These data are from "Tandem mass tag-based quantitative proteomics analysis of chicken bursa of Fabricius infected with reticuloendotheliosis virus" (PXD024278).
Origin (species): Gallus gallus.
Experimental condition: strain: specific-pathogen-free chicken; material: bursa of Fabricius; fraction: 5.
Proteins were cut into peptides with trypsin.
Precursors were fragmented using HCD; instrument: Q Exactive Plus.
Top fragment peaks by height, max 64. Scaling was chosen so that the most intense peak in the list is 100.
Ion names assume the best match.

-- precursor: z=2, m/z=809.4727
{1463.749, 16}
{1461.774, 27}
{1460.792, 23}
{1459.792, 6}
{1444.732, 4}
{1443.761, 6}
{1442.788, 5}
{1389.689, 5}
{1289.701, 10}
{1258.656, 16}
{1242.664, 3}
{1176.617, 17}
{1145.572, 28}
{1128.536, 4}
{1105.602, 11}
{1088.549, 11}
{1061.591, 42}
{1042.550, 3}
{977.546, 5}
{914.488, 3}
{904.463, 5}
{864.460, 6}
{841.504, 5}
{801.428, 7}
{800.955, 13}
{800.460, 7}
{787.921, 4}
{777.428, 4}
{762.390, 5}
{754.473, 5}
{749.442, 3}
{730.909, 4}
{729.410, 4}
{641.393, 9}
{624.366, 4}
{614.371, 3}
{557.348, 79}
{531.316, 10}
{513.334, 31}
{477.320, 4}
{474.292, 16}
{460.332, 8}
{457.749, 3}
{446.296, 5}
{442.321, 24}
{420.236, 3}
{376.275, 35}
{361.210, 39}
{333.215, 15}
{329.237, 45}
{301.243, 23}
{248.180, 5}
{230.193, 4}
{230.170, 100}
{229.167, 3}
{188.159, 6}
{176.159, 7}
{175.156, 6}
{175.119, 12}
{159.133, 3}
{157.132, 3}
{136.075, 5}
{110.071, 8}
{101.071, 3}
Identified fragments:
y1 376.275
y2 513.334
y3 641.393
y4 754.473
y5 841.504
y7 1061.591
y8 1176.617
y9 1289.701
b1 329.237
b2 442.321
b3 557.348
b4 614.371
b5 777.428
b6 864.460
b7 977.546
b8 1105.602
b9 1242.664
y3-NH3 624.366
a1 301.243
a5 749.442
precursor-H2O^2 800.460
precursor-NH3^2 800.955
immonium Q 101.071
immonium H 110.071
immonium Y 136.075
intact tag 230.170
First choice: (+229.16)-VLN(+0.98)GYSLQHK(+229.16), 0.99
Modifications: a TMT 6/10/11-plex tag on the N-terminus, deamidation on N3 and a TMT 6/10/11-plex tag on K10
Chemical formula: C68[13C]8H122N16[15N]2O20
Calculated mass: 1616.9292 Da
Precursor mass error: +1.0 ppm
Share of listed intensity explained: 60%
Backbone bonds with an ion: 9 of 9
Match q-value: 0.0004
Protein's organism: Gallus gallus
Measured neutral mass: 1616.931 Da
Order taken from the database: none